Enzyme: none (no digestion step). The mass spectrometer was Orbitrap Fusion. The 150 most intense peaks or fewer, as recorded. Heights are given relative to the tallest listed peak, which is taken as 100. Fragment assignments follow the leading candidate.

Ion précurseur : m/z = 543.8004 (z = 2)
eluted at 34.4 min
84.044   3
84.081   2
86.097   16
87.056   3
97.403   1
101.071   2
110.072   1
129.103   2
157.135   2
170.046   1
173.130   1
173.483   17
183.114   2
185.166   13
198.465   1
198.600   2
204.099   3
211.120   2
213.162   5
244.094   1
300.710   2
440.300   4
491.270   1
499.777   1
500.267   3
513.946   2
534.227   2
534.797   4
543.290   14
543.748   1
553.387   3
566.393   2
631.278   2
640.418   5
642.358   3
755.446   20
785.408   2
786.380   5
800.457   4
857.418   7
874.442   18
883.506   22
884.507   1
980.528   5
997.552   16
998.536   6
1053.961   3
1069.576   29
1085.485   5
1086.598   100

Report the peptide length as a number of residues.
Length: 10 residues.

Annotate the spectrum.
m/z 204.099: y2 +NA
m/z 874.442: y8
m/z 213.162: b2 +LV
m/z 440.300: b4 +AR
m/z 553.387: b5 +I
m/z 640.418: b6 +S
m/z 755.446: b7 +D
m/z 883.506: b8 +Q
m/z 997.552: b9 +N
m/z 786.380: y7-NH3
m/z 857.418: y8-NH3
m/z 980.528: b9-NH3
m/z 185.166: a2
m/z 534.797: precursor-H2O++
m/z 1086.598: precursor
m/z 244.094: int(DQ)
m/z 84.044: Imm-Q-NH3
m/z 86.097: Imm-L/I
m/z 87.056: Imm-N
m/z 101.071: Imm-Q
m/z 884.507: b8 M+1

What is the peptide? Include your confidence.
- LVARISDQNA (prob. 0.99)

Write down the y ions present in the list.
y2 and y8.

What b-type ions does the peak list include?
b2, b4, b5, b6, b7, b8 and b9.